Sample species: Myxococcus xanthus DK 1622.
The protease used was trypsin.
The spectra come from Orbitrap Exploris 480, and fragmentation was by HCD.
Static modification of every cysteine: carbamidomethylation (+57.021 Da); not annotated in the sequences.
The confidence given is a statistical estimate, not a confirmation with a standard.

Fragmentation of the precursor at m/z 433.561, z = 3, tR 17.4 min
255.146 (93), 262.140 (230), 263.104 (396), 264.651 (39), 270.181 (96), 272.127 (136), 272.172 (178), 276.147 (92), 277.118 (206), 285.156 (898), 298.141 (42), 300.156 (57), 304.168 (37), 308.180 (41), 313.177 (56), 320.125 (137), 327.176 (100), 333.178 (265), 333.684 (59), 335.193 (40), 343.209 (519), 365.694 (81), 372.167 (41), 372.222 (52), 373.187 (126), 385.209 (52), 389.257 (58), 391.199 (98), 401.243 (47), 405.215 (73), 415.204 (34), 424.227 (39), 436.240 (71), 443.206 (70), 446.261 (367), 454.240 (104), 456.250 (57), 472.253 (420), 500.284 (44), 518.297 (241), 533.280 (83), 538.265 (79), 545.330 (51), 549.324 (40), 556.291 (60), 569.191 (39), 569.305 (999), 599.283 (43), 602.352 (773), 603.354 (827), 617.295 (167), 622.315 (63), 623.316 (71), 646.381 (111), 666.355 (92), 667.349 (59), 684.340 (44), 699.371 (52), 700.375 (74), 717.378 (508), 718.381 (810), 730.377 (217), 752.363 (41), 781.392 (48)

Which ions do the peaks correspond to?
y2 +PR 272.172, y3 +A 343.209, y4 +E 472.253, y5 +P 569.305, y5++ 285.156, y6 +D 684.340, y7 +P 781.392, y7++ 391.199, b3 +LKF 389.257, b4 +E 518.297, b5++ +P 308.180, b6 +D 730.377, b6++ 365.694, y2-NH3 255.146, y4-H2O 454.240, y5-H2O++ 276.147, b3-NH3 372.222, b4-H2O 500.284, b7-H2O++ 405.215, PEA internal 298.141

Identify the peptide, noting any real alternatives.
LKFEPDPEAPR (confidence 0.90)

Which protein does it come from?
DNA-binding response regulator (MXAN_1349, Q1DCL7), residues 208 to 218.

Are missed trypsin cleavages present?
Uncut after K2; total 1.